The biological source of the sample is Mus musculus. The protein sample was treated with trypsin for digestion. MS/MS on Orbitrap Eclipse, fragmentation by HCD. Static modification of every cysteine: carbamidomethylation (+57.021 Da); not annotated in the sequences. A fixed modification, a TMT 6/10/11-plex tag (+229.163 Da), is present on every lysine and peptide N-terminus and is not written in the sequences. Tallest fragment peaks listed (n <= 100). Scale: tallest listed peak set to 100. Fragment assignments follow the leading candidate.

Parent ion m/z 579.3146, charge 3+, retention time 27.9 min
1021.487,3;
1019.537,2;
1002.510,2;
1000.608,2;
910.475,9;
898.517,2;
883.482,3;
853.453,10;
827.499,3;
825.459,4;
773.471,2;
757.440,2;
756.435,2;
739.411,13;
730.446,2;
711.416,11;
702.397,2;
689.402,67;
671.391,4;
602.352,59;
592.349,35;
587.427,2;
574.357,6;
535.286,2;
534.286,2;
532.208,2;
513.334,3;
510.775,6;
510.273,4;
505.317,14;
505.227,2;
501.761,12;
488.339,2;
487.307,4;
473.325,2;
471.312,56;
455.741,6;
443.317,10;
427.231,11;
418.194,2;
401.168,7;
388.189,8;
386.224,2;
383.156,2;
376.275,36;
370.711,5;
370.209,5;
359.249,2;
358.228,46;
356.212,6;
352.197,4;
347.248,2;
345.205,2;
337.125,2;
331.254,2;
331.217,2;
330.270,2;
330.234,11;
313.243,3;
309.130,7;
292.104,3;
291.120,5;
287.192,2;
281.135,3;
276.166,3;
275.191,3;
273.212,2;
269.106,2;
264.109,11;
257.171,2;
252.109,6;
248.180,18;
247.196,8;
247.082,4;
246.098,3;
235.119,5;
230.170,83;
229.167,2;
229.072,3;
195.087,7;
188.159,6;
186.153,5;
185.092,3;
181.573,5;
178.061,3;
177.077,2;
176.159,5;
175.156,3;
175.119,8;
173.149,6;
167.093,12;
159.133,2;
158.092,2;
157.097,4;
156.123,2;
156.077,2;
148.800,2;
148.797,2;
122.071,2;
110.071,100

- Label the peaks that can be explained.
  376.275 -> y1 +K | 505.317 -> y2 +E | 592.349 -> y3 +S | 689.402 -> y4 +P | 345.205 -> y4^2+ | 883.482 -> y6 +GH | 358.228 -> b1 +Q | 471.312 -> b2 +L | 602.352 -> b3 +M | 739.411 -> b4 +H | 370.209 -> b4^2+ | 853.453 -> b5 +N | 427.231 -> b5^2+ | 910.475 -> b6 +G | 455.741 -> b6^2+ | 359.249 -> y1-NH3 | 487.307 -> y2-H2O | 671.391 -> y4-H2O | 330.234 -> a1 | 443.317 -> a2 | 574.357 -> a3 | 711.416 -> a4 | 825.459 -> a5 | 157.097 -> int. PS-CO | 167.093 -> int. GH-CO | 185.092 -> int. PS | 195.087 -> int. GH | 235.119 -> int. HP | 252.109 -> int. HN | 269.106 -> int. MH | 309.130 -> int. HNG | 110.071 -> imm. H | 230.170 -> tag ion

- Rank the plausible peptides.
  QLMHNGHPSEK, probability 99%

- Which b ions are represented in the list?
  b1, b2, b3, b4, b5 and b6.